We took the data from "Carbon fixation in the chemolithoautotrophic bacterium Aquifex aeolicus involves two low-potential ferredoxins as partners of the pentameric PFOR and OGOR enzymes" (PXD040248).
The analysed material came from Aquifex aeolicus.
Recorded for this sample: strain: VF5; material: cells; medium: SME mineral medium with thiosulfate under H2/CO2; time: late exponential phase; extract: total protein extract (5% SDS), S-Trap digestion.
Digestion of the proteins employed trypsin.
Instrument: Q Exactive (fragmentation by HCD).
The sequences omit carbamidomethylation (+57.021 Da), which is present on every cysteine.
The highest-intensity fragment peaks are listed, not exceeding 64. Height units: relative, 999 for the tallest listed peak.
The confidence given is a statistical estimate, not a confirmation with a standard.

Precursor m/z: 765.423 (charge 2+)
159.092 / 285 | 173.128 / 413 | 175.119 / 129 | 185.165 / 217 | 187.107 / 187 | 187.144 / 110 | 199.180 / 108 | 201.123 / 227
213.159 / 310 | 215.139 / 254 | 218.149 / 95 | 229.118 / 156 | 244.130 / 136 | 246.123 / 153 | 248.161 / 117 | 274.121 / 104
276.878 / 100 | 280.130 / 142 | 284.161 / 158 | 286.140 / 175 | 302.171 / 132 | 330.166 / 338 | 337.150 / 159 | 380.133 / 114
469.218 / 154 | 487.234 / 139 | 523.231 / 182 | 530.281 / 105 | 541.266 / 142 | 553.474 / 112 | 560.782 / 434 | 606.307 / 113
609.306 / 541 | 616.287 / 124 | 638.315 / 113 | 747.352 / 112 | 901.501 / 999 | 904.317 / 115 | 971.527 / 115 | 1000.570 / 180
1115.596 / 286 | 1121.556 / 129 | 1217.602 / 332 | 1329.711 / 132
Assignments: y2 248.161, y8 901.501, y9 1000.570, y10 1115.596, b2 201.123, b3 302.171, b5 530.281, b3-18 284.161, a2 173.128, int. TLD 330.166, int. PTQDV 541.266
Best match: TVTLDVPTQDVITK
Estimated confidence: 0.90
PTMs: none
Formula: C67H116N16O24
Calculated mass: 1528.8348 Da
Cleavages seen: 6 of 13
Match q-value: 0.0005
Source protein: Protein QmcA (ebs, O67057)
Protein positions: 65-78
Organism: Aquifex aeolicus